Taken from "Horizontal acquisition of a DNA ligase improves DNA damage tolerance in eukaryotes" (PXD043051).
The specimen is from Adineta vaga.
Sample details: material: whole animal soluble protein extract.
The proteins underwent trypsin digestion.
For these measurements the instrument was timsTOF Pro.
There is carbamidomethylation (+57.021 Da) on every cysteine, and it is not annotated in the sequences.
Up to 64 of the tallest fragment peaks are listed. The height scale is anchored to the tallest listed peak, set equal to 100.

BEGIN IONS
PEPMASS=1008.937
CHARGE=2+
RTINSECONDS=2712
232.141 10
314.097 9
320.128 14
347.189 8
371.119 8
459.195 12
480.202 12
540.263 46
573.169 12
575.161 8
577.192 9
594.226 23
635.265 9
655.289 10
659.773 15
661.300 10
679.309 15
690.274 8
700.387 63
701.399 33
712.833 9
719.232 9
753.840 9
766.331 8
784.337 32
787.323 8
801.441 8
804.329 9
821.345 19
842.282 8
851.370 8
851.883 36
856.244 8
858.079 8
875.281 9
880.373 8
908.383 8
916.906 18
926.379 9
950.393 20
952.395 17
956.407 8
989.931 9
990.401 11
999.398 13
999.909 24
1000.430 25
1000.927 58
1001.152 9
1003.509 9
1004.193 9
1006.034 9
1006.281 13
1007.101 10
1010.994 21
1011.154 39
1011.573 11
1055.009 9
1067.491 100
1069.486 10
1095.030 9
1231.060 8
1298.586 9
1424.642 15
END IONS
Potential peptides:
1. WEYDLNEPSIDDGHNGR (0.90)
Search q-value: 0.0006 | Observed mass: 2015.859 Da | Residues whose order the peaks leave open: W1-E2, Y3-D4, L5-N6, P8-D11, G13-N15, G16-R17
Fragment assignments: 232.14 y2, 540.26 y5, 594.23 b4, 655.29 y6, 804.33 b6-NH3, 821.35 b6, 851.37 y15²⁺, 950.39 b7, 1000.43 precursor-NH3²⁺, 1000.93 precursor-NH3²⁺ iso1, 1067.49 y10